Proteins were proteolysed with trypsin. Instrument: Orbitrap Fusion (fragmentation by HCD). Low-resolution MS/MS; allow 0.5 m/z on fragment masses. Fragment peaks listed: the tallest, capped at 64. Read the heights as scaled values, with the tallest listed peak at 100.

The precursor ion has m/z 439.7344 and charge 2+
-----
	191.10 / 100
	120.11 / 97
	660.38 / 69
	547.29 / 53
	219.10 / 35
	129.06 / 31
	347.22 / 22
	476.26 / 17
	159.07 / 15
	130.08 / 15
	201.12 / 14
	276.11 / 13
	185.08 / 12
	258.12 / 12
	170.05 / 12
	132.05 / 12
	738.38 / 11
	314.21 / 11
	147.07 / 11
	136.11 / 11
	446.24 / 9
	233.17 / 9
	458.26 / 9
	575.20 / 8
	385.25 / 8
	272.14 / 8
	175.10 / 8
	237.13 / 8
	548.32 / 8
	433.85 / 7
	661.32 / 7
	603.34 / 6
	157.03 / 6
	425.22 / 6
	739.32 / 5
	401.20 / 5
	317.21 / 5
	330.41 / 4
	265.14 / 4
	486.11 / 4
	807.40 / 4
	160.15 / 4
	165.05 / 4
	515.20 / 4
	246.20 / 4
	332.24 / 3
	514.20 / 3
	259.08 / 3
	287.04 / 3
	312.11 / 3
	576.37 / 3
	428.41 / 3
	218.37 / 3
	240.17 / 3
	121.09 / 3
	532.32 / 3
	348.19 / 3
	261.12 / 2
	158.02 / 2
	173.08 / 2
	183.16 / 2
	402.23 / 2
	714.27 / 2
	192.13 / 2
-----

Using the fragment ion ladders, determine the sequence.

The precursor appears at m/z 439.7344 with charge 2+; its neutral mass is 877.454 Da.

Reading the y ions from the C-terminus, with water plus a proton (19.018) as the start:
y1 147.07: +128.05 = K/Q
y2 276.11: +129.04 = E
y3 347.22: +71.11 = A
y4 476.26: +129.04 = E
y5 547.29: +71.03 = A
y6 660.38: +113.09 = L/I
y7 807.40: +147.02 = F
Subtracting the last y ion from MH+: 71.06 = A

b series from the N-terminal end, starting value H+ (1.007):
b2 219.10: +218.09 = a gap that may be A + F, or A + M(+15.99), or M + S (this step gives no order)
b3 332.24: +113.14 = L/I
b5 532.32: +200.08 = a gap that may be A + E, or L/I + S, or T + V (this step gives no order)
b6 603.34: +71.02 = A
How far from the last b ion to MH+ minus water? 257.11 = a gap that may be A + W, or C(+57.02) + P, or E + K/Q, or R + T (this step gives no order)

The spectrum is assigned to AFLAEAEK, calculated mass 877.455 Da. The masses do not tell L from I or K from Q, so that choice is not read from the ladders.

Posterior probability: 0.99
Assignments:
120.11 imm(F)
129.06 y1-H2O+
147.07 y1+
191.10 a2+
201.12 b2-H2O+
219.10 b2+
258.12 y2-H2O+
276.11 y2+
314.21 b3-H2O+
332.24 b3+
347.22 y3+
385.25 b4-H2O+
458.26 y4-H2O+
476.26 y4+
514.20 b5-H2O+
532.32 b5+
547.29 y5+
548.32 y5+ iso1
603.34 b6+
660.38 y6+
661.32 y6+ iso1
714.27 b7-H2O+
807.40 y7+